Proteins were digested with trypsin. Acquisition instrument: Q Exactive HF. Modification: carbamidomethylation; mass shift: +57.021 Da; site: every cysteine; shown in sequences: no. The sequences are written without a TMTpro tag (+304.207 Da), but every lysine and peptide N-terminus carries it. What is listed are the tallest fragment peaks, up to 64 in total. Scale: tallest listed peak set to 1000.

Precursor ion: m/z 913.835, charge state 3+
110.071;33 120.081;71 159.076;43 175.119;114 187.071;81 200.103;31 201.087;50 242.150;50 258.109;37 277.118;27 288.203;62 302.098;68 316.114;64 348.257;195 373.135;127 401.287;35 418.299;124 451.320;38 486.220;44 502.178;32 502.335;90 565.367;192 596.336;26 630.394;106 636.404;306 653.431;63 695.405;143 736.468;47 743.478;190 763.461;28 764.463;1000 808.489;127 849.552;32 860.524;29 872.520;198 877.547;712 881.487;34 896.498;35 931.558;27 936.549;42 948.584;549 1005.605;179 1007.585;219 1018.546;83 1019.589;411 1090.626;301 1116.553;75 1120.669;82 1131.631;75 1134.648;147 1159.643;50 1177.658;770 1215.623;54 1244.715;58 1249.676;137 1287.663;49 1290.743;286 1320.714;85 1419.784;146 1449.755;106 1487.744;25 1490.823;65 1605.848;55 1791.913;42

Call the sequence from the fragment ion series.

Given a precursor m/z of 913.835 and a charge of 3+, the neutral mass equals 2738.483 Da.

y ions: C-terminus first, starting mass water plus a proton (19.018):
y1 175.119: +156.101 = R
y2 288.203: +113.084 = L/I
y3 401.287: +113.084 = L/I
y4 502.335: +101.048 = T
y5 630.394: +128.059 = Q
y6 743.478: +113.084 = L/I
y7 872.520: +129.042 = E
y8 1019.589: +147.069 = F
y9 1090.626: +71.037 = A
y10 1177.658: +87.032 = S
y11 1290.743: +113.085 = L/I
y12 1419.784: +129.041 = E
y13 1490.823: +71.039 = A
y14 1605.848: +115.025 = D
y? 1791.913: +186.065 = a gap consistent with W, or A + D, or E + G
Spacing between the final y ion and MH+: 947.58 = a gap (residues unknown)

Reading from the N-terminal end, the b series starts at a proton (1.007):
b1 418.299: +417.292 = L/I with the terminal +304.21
b2 565.367: +147.068 = F
b3 636.404: +71.037 = A
b4 764.463: +128.059 = Q
b5 877.547: +113.084 = L/I
b6 948.584: +71.037 = A
b7 1005.605: +57.021 = G
b8 1134.648: +129.043 = E
b9 1249.676: +115.028 = D
b10 1320.714: +71.038 = A
b11 1449.755: +129.041 = E

LFAQLAGEDAEISAFELQTILR is the matched peptide, and its calculated mass is 2738.482 Da. These steps cannot tell L from I.

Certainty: very high, 99%
Fragment assignments: 175.119 (y1+), 288.203 (y2+), 401.287 (y3+), 502.335 (y4+), 630.394 (y5+), 743.478 (y6+), 872.520 (y7+), 1019.589 (y8+), 1090.626 (y9+), 1177.658 (y10+), 1290.743 (y11+), 1419.784 (y12+), 1490.823 (y13+), 1605.848 (y14+), 1791.913 (y16+), 418.299 (b1+), 565.367 (b2+), 636.404 (b3+), 764.463 (b4+), 877.547 (b5+), 948.584 (b6+), 1005.605 (b7+), 1134.648 (b8+), 1249.676 (b9+), 1320.714 (b10+), 1449.755 (b11+), 1159.643 (y10-H2O+), 860.524 (b5-NH3+), 931.558 (b6-NH3+), 736.468 (a4+), 849.552 (a5+), 159.076 (internal SA), 187.071 (internal GE), 200.103 (internal AQ), 201.087 (internal AE), 242.150 (internal QL), 258.109 (internal AGE), 277.118 (internal FE), 302.098 (internal GED), 316.114 (internal EDA), 373.135 (internal AGED), 120.081 (Imm-F)